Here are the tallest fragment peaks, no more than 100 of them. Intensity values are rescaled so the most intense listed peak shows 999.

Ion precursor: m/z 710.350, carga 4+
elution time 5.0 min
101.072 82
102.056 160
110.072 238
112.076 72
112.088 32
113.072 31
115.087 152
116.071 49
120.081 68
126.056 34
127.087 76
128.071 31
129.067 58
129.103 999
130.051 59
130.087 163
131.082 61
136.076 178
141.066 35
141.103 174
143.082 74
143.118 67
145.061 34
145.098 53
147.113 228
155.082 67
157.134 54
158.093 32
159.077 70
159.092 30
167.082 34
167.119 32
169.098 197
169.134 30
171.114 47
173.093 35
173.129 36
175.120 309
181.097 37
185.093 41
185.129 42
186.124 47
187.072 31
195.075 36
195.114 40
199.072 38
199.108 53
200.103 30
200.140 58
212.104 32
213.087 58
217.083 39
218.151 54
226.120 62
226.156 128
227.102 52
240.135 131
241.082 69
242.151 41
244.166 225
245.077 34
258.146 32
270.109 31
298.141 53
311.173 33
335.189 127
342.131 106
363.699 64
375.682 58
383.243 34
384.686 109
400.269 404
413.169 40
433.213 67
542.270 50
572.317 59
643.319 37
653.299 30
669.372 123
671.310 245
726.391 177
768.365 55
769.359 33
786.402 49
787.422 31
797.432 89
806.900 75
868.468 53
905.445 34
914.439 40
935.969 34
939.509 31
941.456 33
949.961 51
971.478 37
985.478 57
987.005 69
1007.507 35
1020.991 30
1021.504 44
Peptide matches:
1. QRQEEPPPGPQRPDQSAAAAGPGDPKR selected as M+1 (prob. 0.90)
PTMs: none
Calculated monoisotopic mass: 2836.3965 Da
Intensity explained: 36%
Bond coverage: 14 of 26
Source protein: Telomerase RNA component interacting RNase (TRIR, Q9BQ61)
Neutral mass: 2837.371 Da (M+1 peak)
Stretches of unproven order: Q1-E4, P8-D14, Q15-S16, G23-D24, P25-K26
Ion assignments: 400.27 y(3) | 175.12 y(1) | 671.31 b(5) | 726.39 y(7) | 102.06 imm(E) | 335.19 y(6)^2 | 669.37 y(6) | 384.69 b(6)^2 | 797.43 y(8) | 101.07 a(1) | 806.90 b(14)^2 | 987.01 y(20)^2 | 433.21 b(7)^2 | 363.70 y(7)^2 | 226.12 internal-AGP | 572.32 y(5) | 375.68 b(6)-H2O^2 | 985.48 b(18)^2 | 768.37 b(6) | 868.47 y(9) | 949.96 b(17)^2 | 542.27 b(4) | 914.44 b(16)^2 | 643.32 a(5) | 905.45 b(16)-H2O^2 | 383.24 y(3)-NH3 | 941.46 b(17)-NH3^2 | 212.10 internal-GPG | 158.09 y(1)-NH3 | 112.09 imm(R-NH3) | 270.11 internal-PGD | 939.51 y(10) | 1020.99 b(19)^2 | 200.10 internal-AAG | 653.30 b(5)-H2O

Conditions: Sample: Homo sapiens. Sample conditions: material: peripheral blood mononuclear cells; treatment: untreated control; extract: nuclear proteins; method: Q Exactive LC-MS/MS. Protease for the digest: trypsin. Fragmentation used: HCD.